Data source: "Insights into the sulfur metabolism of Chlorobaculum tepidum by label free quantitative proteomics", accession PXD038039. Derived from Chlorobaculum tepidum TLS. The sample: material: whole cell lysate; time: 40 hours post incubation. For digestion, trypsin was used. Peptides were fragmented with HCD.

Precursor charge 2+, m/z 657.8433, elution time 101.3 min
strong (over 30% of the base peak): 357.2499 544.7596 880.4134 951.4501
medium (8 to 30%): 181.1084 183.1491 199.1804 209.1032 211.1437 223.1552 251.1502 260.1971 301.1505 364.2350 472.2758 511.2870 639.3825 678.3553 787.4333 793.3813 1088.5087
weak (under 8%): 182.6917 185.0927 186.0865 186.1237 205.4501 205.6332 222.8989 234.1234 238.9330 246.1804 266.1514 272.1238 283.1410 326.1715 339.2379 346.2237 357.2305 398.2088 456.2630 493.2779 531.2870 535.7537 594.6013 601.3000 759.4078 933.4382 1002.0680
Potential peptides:
1. LLHASDFNLER (99%)
Calculated mass: 1313.6728 Da
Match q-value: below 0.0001
Protein match: ATP-dependent Clp protease ATP-binding subunit ClpX (clpX, Q8KFC3)
Species: Chlorobaculum tepidum
Neutral mass: 1313.672 Da
Order not fixed by the main ion series: N8-R11
Fragment assignments: 181.11 [int. HA-CO] | 199.18 [a_2] | 209.10 [int. HA] | 223.16 [int. LH-CO] | 251.15 [int. LH] | 346.22 [b_3-H2O] | 364.24 [b_3] | 531.29 [y_4] | 535.75 [y_9-H2O^2] | 544.76 [y_9^2] | 601.30 [y_10^2] | 678.36 [y_5] | 793.38 [y_6] | 880.41 [y_7] | 933.44 [y_8-H2O] | 951.45 [y_8] | 1088.51 [y_9]